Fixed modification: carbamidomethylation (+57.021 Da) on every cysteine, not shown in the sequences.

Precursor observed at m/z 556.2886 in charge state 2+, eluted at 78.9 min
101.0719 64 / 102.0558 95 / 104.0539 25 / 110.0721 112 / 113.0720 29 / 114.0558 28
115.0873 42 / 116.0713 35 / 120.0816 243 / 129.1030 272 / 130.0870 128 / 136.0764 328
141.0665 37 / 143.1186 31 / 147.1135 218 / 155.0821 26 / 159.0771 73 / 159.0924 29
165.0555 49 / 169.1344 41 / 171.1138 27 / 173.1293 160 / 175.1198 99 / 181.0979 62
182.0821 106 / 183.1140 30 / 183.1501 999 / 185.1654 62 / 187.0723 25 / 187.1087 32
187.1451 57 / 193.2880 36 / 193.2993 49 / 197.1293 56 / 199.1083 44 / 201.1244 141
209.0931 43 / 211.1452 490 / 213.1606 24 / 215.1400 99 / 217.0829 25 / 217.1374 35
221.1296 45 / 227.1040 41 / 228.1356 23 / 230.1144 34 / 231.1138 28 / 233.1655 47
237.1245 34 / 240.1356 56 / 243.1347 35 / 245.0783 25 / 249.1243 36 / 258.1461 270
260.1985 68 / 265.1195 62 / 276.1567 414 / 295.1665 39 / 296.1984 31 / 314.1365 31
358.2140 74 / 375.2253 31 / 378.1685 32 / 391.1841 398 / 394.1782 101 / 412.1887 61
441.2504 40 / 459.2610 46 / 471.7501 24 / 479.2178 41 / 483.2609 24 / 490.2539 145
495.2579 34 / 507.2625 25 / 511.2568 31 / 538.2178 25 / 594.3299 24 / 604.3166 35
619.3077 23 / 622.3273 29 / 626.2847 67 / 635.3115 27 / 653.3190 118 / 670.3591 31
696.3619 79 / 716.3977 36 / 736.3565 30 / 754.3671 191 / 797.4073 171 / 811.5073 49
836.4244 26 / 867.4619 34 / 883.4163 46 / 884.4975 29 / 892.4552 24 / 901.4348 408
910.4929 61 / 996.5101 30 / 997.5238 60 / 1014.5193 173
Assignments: y1 +K = 147.1135, y2 +E = 276.1567, y3 +N(deam) = 391.1841, y4 +V = 490.2539, y5 +Y = 653.3190, y6 +T = 754.3671, y7 +F = 901.4348, y8 +L = 1014.5193, b2 +PL = 211.1452, b3 +F = 358.2140, b4 +T = 459.2610, b5 +Y = 622.3273, b7 +VN(deam) = 836.4244, y1-H2O = 129.1030, y1-NH3 = 130.0870, y2-H2O = 258.1461, y5-H2O = 635.3115, y6-H2O = 736.3565, y7-H2O = 883.4163, y8-H2O = 996.5101, b4-H2O = 441.2504, b5-H2O = 604.3166, a2 = 183.1501, a5 = 594.3299, internal N(deam)E-CO = 217.0829, internal FT-CO = 221.1296, internal FT-H2O = 231.1138, internal TY-CO = 237.1245, internal N(deam)E = 245.0783, internal FT = 249.1243, internal TY = 265.1195, internal YVN(deam) = 378.1685, internal FTY-H2O = 394.1782, internal FTY = 412.1887, internal TYVN(deam) = 479.2178, internal FTYV = 511.2568, E immonium = 102.0558, F immonium = 120.0816, Y immonium = 136.0764
Interpretation: PLFTYVN(deam)EK (99%)
Modifications: deamidation on N7; Precursor error: +2.6 ppm; Explained intensity: 66%; Precursor neutral mass: 1110.563 Da

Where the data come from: The biological material was derived from Homo sapiens. Sample details: material: saliva; clinical group: healthy. Enzyme: trypsin. The technique used to fragment the peptides was HCD.